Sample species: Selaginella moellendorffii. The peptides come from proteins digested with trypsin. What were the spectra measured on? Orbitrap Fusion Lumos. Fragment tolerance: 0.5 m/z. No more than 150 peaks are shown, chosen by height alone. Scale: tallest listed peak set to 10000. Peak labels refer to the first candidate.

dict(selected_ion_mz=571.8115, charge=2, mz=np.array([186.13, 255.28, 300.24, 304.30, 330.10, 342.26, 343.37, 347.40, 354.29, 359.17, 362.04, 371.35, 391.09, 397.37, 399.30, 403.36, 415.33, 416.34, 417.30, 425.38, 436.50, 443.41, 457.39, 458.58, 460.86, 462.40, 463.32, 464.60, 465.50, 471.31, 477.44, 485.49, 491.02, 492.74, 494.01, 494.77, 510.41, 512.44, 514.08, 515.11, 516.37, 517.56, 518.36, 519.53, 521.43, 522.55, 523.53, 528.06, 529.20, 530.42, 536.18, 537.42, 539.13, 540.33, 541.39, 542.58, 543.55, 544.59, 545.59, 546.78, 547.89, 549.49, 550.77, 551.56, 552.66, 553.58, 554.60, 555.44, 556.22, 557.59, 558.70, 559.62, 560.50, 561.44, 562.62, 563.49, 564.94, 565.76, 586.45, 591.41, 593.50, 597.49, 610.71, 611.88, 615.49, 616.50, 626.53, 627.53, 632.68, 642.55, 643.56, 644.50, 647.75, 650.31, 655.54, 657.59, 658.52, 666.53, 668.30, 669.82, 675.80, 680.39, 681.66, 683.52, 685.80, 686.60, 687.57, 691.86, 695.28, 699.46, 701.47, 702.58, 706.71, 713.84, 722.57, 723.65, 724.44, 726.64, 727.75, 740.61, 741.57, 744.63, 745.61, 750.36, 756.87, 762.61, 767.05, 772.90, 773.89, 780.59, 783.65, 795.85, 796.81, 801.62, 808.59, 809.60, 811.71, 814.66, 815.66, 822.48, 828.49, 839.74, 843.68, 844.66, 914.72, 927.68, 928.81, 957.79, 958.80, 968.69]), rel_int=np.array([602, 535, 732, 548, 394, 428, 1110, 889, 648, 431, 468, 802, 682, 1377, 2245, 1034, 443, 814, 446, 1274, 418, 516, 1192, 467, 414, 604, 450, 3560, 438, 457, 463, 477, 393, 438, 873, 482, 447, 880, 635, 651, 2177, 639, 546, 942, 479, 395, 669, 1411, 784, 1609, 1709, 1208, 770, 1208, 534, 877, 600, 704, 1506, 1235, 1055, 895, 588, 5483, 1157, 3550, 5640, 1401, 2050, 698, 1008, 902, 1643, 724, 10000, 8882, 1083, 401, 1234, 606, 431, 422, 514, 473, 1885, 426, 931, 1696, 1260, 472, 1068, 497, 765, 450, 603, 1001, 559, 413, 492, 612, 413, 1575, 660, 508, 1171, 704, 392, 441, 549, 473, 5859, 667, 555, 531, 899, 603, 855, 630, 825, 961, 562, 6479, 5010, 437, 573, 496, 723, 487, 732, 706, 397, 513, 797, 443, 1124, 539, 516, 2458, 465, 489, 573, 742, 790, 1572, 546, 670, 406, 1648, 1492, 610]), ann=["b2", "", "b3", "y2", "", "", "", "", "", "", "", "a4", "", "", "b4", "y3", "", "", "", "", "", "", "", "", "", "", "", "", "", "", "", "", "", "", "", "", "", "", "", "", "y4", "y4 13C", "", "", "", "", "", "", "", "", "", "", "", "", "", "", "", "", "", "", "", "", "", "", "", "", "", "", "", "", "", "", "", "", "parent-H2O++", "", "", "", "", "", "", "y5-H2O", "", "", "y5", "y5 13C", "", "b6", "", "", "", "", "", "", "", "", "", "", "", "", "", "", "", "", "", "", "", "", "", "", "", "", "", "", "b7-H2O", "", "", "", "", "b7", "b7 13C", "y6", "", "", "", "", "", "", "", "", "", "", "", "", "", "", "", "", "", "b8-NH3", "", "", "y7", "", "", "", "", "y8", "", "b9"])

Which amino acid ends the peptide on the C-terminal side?
Arginine, symbol R.

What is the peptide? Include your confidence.
ANNVEVIVER
Confidence in the match: high, 99%

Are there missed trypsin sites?
No missed cleavages.

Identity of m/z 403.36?
Ion: y3. m/z: 403.36. Corresponds to the last 3 residues (VER), charge 1+.